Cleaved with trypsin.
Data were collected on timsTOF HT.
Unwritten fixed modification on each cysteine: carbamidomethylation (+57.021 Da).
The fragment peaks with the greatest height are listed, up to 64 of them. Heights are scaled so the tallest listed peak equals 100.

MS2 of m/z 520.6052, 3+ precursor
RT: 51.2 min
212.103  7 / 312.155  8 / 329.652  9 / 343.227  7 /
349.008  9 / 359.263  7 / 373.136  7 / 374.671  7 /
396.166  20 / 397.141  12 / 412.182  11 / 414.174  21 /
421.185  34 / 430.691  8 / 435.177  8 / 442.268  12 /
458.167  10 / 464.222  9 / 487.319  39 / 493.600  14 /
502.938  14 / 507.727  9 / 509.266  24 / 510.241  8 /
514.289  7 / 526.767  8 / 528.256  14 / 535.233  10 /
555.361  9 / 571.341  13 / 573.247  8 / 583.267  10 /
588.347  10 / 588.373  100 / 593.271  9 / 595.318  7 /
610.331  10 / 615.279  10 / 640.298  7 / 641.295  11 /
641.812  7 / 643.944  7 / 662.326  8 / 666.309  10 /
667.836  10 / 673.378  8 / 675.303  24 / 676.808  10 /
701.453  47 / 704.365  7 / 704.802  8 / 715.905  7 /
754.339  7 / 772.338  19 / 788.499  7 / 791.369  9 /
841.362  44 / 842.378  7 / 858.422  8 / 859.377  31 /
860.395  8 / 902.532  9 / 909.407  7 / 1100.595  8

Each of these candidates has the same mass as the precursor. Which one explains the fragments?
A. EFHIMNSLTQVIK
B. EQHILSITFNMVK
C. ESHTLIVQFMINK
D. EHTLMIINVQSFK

The peptide is EFHIMNSLTQVIK (A). Matched b and y ions per candidate: 11 for A, 1 for B, 1 for C and 2 for D.

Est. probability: 90%
Assigned peaks: 329.652 (b5(2+)), 359.263 (y3), 396.166 (b3-H2O), 414.174 (b3), 421.185 (b7-H2O(2+)), 442.268 (internal LTQV), 487.319 (y4), 528.256 (b9-H2O(2+)), 571.341 (y5-NH3), 588.373 (y5), 640.298 (b5-H2O), 641.812 (b11-H2O(2+)), 701.453 (y6), 715.905 (y12(2+)), 754.339 (b6-H2O), 772.338 (b6), 788.499 (y7), 841.362 (b7-H2O), 859.377 (b7), 902.532 (y8)